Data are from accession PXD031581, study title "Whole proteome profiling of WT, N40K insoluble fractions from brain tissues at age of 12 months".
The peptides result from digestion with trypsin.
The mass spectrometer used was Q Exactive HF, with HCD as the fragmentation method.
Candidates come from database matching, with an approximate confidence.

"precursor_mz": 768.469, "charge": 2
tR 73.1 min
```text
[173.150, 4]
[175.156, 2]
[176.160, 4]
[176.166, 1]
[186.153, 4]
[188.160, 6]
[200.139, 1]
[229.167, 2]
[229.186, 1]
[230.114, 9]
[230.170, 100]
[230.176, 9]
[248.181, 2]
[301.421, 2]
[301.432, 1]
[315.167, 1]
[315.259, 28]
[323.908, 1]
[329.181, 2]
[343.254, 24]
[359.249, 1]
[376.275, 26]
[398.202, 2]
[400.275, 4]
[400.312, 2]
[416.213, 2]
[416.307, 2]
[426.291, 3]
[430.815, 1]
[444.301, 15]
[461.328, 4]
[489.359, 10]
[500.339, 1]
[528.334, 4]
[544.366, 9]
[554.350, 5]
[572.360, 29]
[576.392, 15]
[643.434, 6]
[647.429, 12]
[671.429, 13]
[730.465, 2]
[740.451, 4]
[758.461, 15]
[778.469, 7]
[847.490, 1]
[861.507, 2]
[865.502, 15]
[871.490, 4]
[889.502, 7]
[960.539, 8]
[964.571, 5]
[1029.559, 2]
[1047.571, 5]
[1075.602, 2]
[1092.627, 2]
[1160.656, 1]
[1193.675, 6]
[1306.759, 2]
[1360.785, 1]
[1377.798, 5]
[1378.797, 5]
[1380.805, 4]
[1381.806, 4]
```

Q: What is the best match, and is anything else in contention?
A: (+229.16)-ITQVSMASLK(+229.16)
Estimated probability: 99%

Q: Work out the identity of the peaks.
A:
| m/z | ion |
|---|---|
| 230.114 | int. TQ |
| 230.170 | intact tag |
| 315.167 | int. QVS |
| 315.259 | a1 |
| 329.181 | int. TQV |
| 343.254 | b1 |
| 359.249 | y1-NH3 |
| 376.275 | y1 |
| 416.213 | int. TQVS |
| 416.307 | a2 |
| 426.291 | b2-H2O |
| 444.301 | b2 |
| 489.359 | y2 |
| 544.366 | a3 |
| 554.350 | b3-H2O |
| 572.360 | b3 |
| 576.392 | y3 |
| 643.434 | a4 |
| 647.429 | y4 |
| 671.429 | b4 |
| 730.465 | a5 |
| 740.451 | b5-H2O |
| 758.461 | b5 |
| 778.469 | y5 |
| 847.490 | y6-H2O |
| 861.507 | a6 |
| 865.502 | y6 |
| 871.490 | b6-H2O |
| 889.502 | b6 |
| 960.539 | b7 |
| 964.571 | y7 |
| 1029.559 | b8-H2O |
| 1047.571 | b8 |
| 1075.602 | y8-NH3 |
| 1092.627 | y8 |
| 1160.656 | b9 |
| 1193.675 | y9 |

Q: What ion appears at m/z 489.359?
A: The ion at m/z 489.359 is y2, corresponding to the last 2 residues (LK), charge 1+.

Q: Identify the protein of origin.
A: Exocyst complex component 2 (Exoc2, Q9D4H1), residues 744 to 753.